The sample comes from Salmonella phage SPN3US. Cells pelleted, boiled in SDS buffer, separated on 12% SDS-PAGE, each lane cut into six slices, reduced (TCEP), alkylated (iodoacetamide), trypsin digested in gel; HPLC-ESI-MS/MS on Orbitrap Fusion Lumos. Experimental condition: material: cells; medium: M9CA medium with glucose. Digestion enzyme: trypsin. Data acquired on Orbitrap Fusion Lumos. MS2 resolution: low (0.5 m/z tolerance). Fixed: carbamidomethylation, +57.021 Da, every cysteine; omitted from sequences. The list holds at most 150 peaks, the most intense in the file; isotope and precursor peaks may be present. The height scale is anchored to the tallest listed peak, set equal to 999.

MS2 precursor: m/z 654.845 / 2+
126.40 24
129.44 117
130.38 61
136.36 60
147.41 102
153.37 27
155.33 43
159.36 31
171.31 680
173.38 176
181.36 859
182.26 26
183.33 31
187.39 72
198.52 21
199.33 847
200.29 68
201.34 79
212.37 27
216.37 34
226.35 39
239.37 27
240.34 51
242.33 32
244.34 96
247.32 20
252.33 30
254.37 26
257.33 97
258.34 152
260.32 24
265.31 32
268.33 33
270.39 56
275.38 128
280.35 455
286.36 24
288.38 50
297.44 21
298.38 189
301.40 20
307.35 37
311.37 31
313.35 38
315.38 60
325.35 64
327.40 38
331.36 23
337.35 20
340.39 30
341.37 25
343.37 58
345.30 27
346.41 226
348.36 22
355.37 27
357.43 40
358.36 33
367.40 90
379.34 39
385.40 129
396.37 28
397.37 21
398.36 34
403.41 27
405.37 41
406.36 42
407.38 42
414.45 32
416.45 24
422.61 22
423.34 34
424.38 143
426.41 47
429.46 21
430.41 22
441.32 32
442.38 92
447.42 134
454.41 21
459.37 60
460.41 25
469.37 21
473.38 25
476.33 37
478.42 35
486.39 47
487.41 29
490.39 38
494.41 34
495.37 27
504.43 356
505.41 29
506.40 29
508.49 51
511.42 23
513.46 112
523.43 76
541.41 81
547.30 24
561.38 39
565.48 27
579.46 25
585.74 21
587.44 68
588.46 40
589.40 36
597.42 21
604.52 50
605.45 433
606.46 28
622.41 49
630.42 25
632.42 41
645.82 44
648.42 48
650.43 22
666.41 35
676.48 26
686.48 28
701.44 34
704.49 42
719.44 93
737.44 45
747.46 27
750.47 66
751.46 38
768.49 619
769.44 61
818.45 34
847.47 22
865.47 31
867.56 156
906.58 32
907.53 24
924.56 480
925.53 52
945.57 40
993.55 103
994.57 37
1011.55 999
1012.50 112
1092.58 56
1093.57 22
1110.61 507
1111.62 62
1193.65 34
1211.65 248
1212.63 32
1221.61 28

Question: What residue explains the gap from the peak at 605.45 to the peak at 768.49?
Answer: The residue matching the gap of 163.04 is tyrosine (Y), residue mass 163.06.

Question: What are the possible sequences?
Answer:
1. PTVSGVYTGTAQK (confident, 99%)

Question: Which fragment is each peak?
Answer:
- y1, 147.41
- y2, 275.38
- y3, 346.41
- y4, 447.42
- y5, 504.43
- y6, 605.45
- y7, 768.49
- y8, 867.56
- y9, 924.56
- y10, 1011.55
- y11, 1110.61
- y12, 1211.65
- b2, 199.33
- b3, 298.38
- b4, 385.40
- b5, 442.38
- b6, 541.41
- b7, 704.49
- y2-H2O, 257.33
- y2-NH3, 258.34
- y6-H2O, 587.44
- y9-H2O, 906.58
- y10-H2O, 993.55
- b2-H2O, 181.36
- b3-H2O, 280.35
- b4-H2O, 367.40
- b5-H2O, 424.38
- b6-H2O, 523.43
- b7-H2O, 686.48
- b10-H2O, 945.57
- a2, 171.31
- a3, 270.39
- a6, 513.46
- imm(Y), 136.36
- y5 isotope, 505.41
- y7 isotope, 769.44
- y9 isotope, 925.53
- y10 isotope, 1012.50
- y11 isotope, 1111.62
- y12 isotope, 1212.63

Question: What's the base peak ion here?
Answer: m/z 1011.55 is assigned as y10, that is, the last 10 residues (SGVYTGTAQK), charge 1+.

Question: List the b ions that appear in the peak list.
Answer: b2, b3, b4, b5, b6 and b7.

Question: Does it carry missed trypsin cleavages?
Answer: Missed cleavages: none.